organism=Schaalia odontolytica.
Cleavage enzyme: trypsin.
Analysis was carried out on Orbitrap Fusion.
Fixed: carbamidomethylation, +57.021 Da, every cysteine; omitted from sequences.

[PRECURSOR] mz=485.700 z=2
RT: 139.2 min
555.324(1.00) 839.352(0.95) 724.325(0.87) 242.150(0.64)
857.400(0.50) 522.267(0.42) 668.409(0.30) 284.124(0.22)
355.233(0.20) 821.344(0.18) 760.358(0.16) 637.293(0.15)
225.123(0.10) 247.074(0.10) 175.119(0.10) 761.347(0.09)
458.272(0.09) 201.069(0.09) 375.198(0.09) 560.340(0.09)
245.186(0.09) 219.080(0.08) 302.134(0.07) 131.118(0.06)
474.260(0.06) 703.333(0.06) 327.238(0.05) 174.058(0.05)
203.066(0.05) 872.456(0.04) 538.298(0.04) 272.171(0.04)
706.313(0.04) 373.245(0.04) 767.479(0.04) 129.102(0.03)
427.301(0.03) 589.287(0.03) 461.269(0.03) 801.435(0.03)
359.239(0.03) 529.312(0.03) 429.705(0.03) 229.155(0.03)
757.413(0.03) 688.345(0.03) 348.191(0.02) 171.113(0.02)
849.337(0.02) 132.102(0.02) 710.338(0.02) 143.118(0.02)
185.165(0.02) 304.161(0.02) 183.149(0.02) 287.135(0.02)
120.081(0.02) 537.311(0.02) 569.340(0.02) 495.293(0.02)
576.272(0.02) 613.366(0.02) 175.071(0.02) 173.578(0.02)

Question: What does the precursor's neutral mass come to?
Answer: 969.385 Da, obtained as 2 × (m/z − 1.00728).

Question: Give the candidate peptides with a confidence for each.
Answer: MDSDFAER, firm, 99%

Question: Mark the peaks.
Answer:
175.119 y1
304.161 y2
375.198 y3
522.267 y4
637.293 y5
724.325 y6
839.352 y7
247.074 b2
287.135 y2-NH3
706.313 y6-H2O
821.344 y7-H2O
219.080 a2
120.081 immonium F

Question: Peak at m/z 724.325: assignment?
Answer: You are looking at y6 at m/z 724.325, which corresponds to the last 6 residues (SDFAER), charge 1+.

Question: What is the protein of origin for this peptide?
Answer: Fe-S cluster assembly ATPase SufC (sufC, A0A2I1I307), residues 135 to 142.